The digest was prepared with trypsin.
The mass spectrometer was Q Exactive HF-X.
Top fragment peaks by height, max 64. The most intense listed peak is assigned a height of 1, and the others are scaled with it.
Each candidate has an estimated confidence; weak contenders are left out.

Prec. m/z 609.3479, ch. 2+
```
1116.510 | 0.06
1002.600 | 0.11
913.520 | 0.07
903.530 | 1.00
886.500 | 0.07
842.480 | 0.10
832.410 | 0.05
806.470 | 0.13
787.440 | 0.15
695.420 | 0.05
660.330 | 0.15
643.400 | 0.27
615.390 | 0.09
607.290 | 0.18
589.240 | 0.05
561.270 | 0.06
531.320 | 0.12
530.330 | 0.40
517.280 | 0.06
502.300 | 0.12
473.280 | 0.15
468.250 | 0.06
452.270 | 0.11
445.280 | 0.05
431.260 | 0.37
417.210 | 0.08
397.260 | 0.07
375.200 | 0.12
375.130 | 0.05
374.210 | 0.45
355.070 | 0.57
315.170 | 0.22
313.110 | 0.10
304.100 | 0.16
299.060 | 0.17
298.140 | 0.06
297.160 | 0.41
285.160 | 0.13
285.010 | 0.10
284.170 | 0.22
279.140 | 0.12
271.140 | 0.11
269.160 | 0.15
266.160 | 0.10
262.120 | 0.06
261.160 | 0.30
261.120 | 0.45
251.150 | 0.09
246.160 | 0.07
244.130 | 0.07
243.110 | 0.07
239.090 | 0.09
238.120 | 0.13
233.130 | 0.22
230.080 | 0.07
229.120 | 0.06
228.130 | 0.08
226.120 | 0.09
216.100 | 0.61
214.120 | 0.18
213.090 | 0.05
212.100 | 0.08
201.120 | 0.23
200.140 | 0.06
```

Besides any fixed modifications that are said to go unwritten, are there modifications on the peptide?
Modifications to report: none.

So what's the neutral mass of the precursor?
A neutral mass of 1216.681 Da follows from (m/z − 1.00728) × 2.

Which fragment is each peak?
216.100: b2+
244.130: y2-NH3+
261.160: y2+
297.160: b3-H2O+
298.140: b3-NH3+
315.170: b3+
374.210: internal PYI
431.260: y4+
452.270: y8++
473.280: internal VPYI
530.330: y5+
787.440: b7+
806.470: y7+
886.500: y8-NH3+
903.530: y8+
1002.600: y9+

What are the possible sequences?
NTVPYIVGINK [0.99]

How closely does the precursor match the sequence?
The error is -0.3 ppm relative to the theoretical m/z of 609.3481.

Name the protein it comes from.
Liver carboxylesterase B-1 (Q63010), residues 341 to 351; number of other genes with the same peptide: 10.